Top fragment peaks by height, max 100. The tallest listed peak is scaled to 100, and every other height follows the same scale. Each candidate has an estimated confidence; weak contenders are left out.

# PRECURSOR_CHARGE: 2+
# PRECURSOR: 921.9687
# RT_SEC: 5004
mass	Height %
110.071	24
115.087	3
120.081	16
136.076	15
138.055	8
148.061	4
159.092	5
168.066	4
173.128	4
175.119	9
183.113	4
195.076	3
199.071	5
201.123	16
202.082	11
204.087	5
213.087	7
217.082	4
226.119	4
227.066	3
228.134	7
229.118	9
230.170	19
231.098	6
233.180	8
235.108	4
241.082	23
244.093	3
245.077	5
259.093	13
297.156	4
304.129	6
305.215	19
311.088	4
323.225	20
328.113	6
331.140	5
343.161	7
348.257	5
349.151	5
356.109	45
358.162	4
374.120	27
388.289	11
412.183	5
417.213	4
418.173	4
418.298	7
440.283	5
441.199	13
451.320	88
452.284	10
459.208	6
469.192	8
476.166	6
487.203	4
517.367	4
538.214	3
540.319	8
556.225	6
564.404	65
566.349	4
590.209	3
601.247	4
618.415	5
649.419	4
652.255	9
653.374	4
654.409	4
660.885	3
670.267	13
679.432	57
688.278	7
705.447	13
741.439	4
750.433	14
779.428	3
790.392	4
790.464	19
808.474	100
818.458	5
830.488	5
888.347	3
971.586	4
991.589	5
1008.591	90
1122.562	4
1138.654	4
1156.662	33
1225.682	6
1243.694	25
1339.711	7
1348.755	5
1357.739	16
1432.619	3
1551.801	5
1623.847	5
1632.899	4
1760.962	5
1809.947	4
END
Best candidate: EEDLNSFSIEDLK(tmtpro)
Posterior probability: 99%
Theoretical neutral mass: 1841.9219 Da
Error: +0.5 ppm
Matched intensity: 60%
Bonds covered: 10 of 12
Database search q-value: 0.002
Organism: Rattus norvegicus
Peak assignments: 451.320 = y(1); 564.404 = y(2); 679.432 = y(3); 808.474 = y(4); 1008.591 = y(6); 259.093 = b(2); 374.120 = b(3); 487.203 = b(4); 601.247 = b(5); 688.278 = b(6); 790.464 = y(4)-H2O; 1339.711 = y(9)-NH3; 241.082 = b(2)-H2O; 356.109 = b(3)-H2O; 469.192 = b(4)-H2O; 670.267 = b(6)-H2O; 231.098 = a(2); 459.208 = a(4); 173.128 = int SI-CO; 183.113 = int SI-H2O; 201.123 = int SI; 202.082 = int NS; 217.082 = int ED-CO; 227.066 = int ED-H2O; 228.134 = int LN; 229.118 = int DL; 235.108 = int SF; 245.077 = int ED; 331.140 = int NSF-H2O; 343.161 = int DLN; 349.151 = int NSF; 358.162 = int EDL; 120.081 = Imm-F; 305.215 = whole tag

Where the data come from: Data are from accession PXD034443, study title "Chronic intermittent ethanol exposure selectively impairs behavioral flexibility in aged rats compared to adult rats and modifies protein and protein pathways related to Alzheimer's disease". Derived from Rattus norvegicus. Sample details: material: hippocampus; time: young adult (8 weeks old at start); tmt mix: ethanol gavage and water gavage rats; fraction: 10. Enzymatic digestion was performed using trypsin. Instrument | Q Exactive HF.